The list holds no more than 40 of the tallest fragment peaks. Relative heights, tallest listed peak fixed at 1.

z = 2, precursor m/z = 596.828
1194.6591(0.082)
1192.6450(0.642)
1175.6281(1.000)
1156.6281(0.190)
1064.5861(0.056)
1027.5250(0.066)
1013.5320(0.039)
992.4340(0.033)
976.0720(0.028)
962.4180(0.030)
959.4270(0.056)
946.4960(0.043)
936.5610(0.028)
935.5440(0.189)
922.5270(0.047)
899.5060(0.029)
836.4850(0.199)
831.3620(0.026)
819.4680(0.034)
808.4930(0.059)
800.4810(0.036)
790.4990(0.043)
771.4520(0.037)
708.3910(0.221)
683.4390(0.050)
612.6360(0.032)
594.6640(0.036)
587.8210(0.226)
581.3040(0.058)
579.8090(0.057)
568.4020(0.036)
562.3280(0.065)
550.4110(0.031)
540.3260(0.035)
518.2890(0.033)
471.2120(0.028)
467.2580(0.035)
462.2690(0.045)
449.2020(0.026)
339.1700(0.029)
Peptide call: QEVKLKVDSF (90%)
Formula: C54H89N13O17 | Bond coverage: 4 of 9 | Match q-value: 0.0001 | Taxon: Homo sapiens
Peak identities: b3-H2O (339.1700), y4-H2O (449.2020), b8-NH3²⁺ (462.2690), b4-H2O (467.2580), precursor-H2O²⁺ (587.8210), y6 (708.3910), b7-NH3 (808.4930), y7-NH3 (819.4680), y7 (836.4850), b8-H2O (922.5270), y8 (935.5440), y8 iso1 (936.5610), y9 (1064.5861), precursor (1192.6450)

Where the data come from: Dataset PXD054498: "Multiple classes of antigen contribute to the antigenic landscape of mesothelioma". Material from Homo sapiens was analysed. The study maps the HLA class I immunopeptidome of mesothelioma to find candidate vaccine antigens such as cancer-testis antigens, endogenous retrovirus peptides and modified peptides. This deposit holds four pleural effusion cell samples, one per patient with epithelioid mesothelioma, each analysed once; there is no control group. Sample details: material: pleural effusion cells; clinical group: epithelioid malignant pleural mesothelioma; extract: HLA class I peptides (W6/32 immunoprecipitation). No enzymatic digestion preceded the measurement of these peptides. Run on Bruker Daltonics timsTOF series.